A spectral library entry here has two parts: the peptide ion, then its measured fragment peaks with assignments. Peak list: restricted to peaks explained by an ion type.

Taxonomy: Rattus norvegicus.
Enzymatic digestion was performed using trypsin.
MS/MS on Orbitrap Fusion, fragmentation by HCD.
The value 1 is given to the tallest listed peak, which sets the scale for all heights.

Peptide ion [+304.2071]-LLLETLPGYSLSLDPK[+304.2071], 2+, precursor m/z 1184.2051
* 155.081 (0.014) (int(PG))
* 305.214 (0.121) (intact tag)
* 318.145 (0.022) (int(PGY))
* 326.171 (0.012) (int(LDP))
* 390.304 (0.105) (a1)
* 405.177 (0.026) (int(PGYS))
* 418.298 (0.310) (b1)
* 451.320 (0.096) (y1)
* 503.388 (0.022) (a2)
* 531.382 (0.256) (b2)
* 548.372 (1.000) (y2)
* 605.293 (0.012) (int(PGYSLS))
* 616.471 (0.021) (a3)
* 644.466 (0.138) (b3)
* 645.390 (0.013) (y3-H2O)
* 663.399 (0.067) (y3)
* 745.514 (0.022) (a4)
* 773.509 (0.172) (b4)
* 776.483 (0.016) (y4)
* 846.562 (0.020) (a5)
* 856.546 (0.098) (b5-H2O)
* 863.517 (0.028) (y5)
* 874.557 (0.184) (b5)
* 959.646 (0.028) (a6)
* 969.630 (0.087) (b6-H2O)
* 976.599 (0.011) (y6)
* 987.641 (0.078) (b6)
* 1063.632 (0.015) (y7)
* 1380.770 (0.024) (y10)
* 1381.773 (0.039) (y10 iso1)
Confidence: very high, 99%

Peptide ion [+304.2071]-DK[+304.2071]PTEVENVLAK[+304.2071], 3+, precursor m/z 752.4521
* 305.215 (0.661) (intact tag)
* 343.161 (0.152) (int(VEN))
* 420.241 (0.401) (b1)
* 426.775 (0.131) (b2(2+))
* 451.320 (1.000) (y1)
* 505.330 (0.470) (y2-NH3)
* 522.357 (0.894) (y2)
* 590.347 (0.468) (b5(2+))
* 635.441 (0.593) (y3)
* 639.882 (0.158) (b6(2+))
* 640.383 (0.175) (b6(2+) iso1)
* 704.402 (0.389) (b7(2+))
* 761.424 (0.524) (b8(2+))
* 761.925 (0.568) (b8(2+) iso1)
* 810.958 (0.269) (b9(2+))
* 848.553 (0.128) (y5)
Confidence: very high, 99%

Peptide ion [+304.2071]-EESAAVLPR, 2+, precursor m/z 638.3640
* 158.092 (0.153) (y1-NH3)
* 175.119 (0.597) (y1)
* 255.145 (0.878) (y2-NH3)
* 272.171 (0.792) (y2)
* 305.214 (0.357) (intact tag)
* 368.229 (0.224) (y3-NH3)
* 385.255 (0.187) (y3)
* 406.262 (0.116) (a1)
* 434.257 (0.265) (b1)
* 484.324 (0.143) (y4)
* 555.361 (0.113) (y5)
* 563.300 (0.161) (b2)
* 626.398 (0.102) (y6)
* 650.332 (0.146) (b3)
* 713.430 (0.460) (y7)
* 721.369 (0.400) (b4)
* 764.412 (0.091) (a5)
* 792.406 (1.000) (b5)
* 842.473 (0.400) (y8)
* 891.474 (0.659) (b6)
* 1004.558 (0.150) (b7)
Confidence: very high, 99%

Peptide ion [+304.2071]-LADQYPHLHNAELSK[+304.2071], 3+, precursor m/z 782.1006
* 136.076 (0.344) (Imm-Y)
* 186.087 (0.097) (int(NA))
* 207.124 (0.404) (int(PH-CO))
* 235.119 (0.355) (int(PH))
* 251.150 (0.231) (int(HL))
* 252.109 (0.172) (int(HN))
* 305.215 (0.633) (intact tag)
* 390.304 (0.150) (a1)
* 418.299 (0.476) (b1)
* 451.320 (1.000) (y1)
* 452.189 (0.116) (int(HNAE))
* 489.336 (0.245) (b2)
* 538.352 (0.459) (y2)
* 551.810 (0.277) (y7(2+))
* 565.302 (0.525) (b7(2+))
* 604.362 (0.485) (b3)
* 651.437 (0.248) (y3)
* 676.878 (0.101) (y9(2+))
* 704.426 (0.127) (a4)
* 732.422 (0.725) (b4)
* 747.394 (0.107) (b10(2+))
* 747.897 (0.116) (b10(2+) iso1)
* 780.478 (0.132) (y4)
* 851.515 (0.203) (y5)
* 867.489 (0.238) (a5)
* 895.485 (0.757) (b5)
* 965.559 (0.233) (y6)
* 1102.616 (0.218) (y7)
Confidence: very high, 99%